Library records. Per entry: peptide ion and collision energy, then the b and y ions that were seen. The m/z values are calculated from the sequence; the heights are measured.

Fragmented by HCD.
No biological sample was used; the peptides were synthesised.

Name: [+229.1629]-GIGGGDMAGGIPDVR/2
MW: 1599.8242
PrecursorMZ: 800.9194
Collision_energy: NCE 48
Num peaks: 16
175.1190 53 y1
274.1874 100 y2
287.1917 33 b1
400.2757 8 b2
457.2972 5 b3
486.2671 3 y4
514.3187 4 b4
571.3401 4 b5
656.3726 1 y6
686.3671 38 b6
784.4312 1 y8
817.4075 8 b7
888.4446 3 b8
915.4717 3 y9
945.4661 5 b9
1002.4876 5 b10

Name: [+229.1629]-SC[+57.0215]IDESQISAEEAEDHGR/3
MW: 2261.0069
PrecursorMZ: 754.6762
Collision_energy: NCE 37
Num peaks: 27
175.1190 14 y1
232.1404 11 y2
242.6168 1 y4²⁺
317.2022 6 b1
342.6566 3 y6²⁺
369.1993 100 y3
407.1779 2 y7²⁺
471.6992 2 y8²⁺
477.2329 35 b2
484.2263 15 y4
507.2178 4 y9²⁺
550.7338 5 y10²⁺
590.3170 45 b3
613.2689 14 y5
684.3060 29 y6
705.3439 89 b4
813.3486 30 y7
834.3865 70 b5
921.4185 37 b6
942.3912 28 y8
1013.4283 33 y9
1049.4771 62 b7
1100.4603 74 y10
1162.5612 5 b8
1213.5443 16 y11
1249.5931 2 b9
1341.6029 2 y12

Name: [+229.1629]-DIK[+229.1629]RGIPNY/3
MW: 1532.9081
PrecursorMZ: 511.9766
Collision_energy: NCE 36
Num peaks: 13
182.0812 20 y1
296.1241 20 y2
345.1971 50 b1
393.1768 62 y3
408.2732 30 b3²⁺
458.2812 100 b2
486.3238 10 b4²⁺
514.8345 22 b5²⁺
538.8243 5 y7²⁺
571.3765 90 b6²⁺
595.3664 70 y8²⁺
619.9029 5 b7²⁺
676.9244 25 b8²⁺

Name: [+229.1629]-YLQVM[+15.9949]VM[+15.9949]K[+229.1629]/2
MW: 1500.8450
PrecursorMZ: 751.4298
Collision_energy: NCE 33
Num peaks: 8
376.2757 44 y1
393.2336 100 b1
506.3176 78 b2
523.3112 11 y2
622.3796 11 y3
634.3762 100 b3
733.4446 67 b4
880.4800 11 b5

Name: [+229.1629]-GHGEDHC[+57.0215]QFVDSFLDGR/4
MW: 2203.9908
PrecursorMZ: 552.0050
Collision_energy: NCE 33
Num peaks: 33
175.1190 24 y1
212.6289 4 b2²⁺
230.6293 4 y4²⁺
232.1404 70 y2
287.1917 1 b1
304.1635 2 y5²⁺
305.6609 1 b4²⁺
341.4819 4 b7³⁺
347.1674 63 y3
363.1744 3 b5²⁺
384.1681 42 b8³⁺
424.2506 4 b2
431.7039 14 b6²⁺
433.1909 11 b9³⁺
460.2514 62 y4
466.2137 10 b10³⁺
481.2720 1 b3
504.5560 6 b11³⁺
511.7192 36 b7²⁺
575.7485 100 b8²⁺
607.3198 20 y5
610.3146 6 b4
640.2761 3 y16³⁺
649.2827 63 b9²⁺
694.3519 31 y6
698.8169 16 b10²⁺
725.3416 11 b5
756.3304 25 b11²⁺
799.8464 8 b12²⁺
809.3788 42 y7
862.4005 7 b6
908.4472 6 y8
1022.4312 2 b7

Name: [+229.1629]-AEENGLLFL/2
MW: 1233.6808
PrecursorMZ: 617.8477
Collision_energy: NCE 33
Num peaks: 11
132.1019 3 y1
279.1703 49 y2
301.2073 2 b1
392.2544 2 y3
430.2499 2 b2
559.2925 3 b3
673.3354 3 b4
730.3569 61 b5
843.4410 100 b6
956.5250 71 b7
1103.5934 3 b8

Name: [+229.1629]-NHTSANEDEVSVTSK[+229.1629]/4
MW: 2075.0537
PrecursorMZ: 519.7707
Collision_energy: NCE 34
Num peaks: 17
232.1575 5 y2²⁺
282.6814 10 y3²⁺
376.2757 49 y1
427.7195 6 b6²⁺
463.3078 97 y2
492.2408 10 b7²⁺
549.7543 37 b8²⁺
564.3555 100 y3
614.2756 100 b9²⁺
663.4238 9 y4
663.8098 32 b10²⁺
707.3258 25 b11²⁺
750.4559 8 y5
756.8600 3 b12²⁺
983.4744 2 b7
1098.5013 2 b8
1227.5439 2 b9

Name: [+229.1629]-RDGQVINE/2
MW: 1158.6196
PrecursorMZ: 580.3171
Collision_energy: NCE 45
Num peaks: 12
148.0604 32 y1
262.1034 49 y2
343.6928 86 b4²⁺
386.2713 8 b1
393.2270 100 b5²⁺
449.7690 58 b6²⁺
501.2982 26 b2
506.7905 71 b7²⁺
558.3197 31 b3
686.3783 49 b4
785.4467 62 b5
898.5308 13 b6

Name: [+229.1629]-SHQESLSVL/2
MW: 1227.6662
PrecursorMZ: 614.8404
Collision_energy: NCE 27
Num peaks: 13
231.1703 12 y2
356.1848 14 b4²⁺
399.7008 37 b5²⁺
454.2611 4 b2
456.2429 29 b6²⁺
456.7429 12 y8²⁺
499.7589 100 b7²⁺
549.2931 16 b8²⁺
711.3623 8 b4
798.3943 8 b5
911.4784 14 b6
912.4785 4 y8
998.5104 10 b7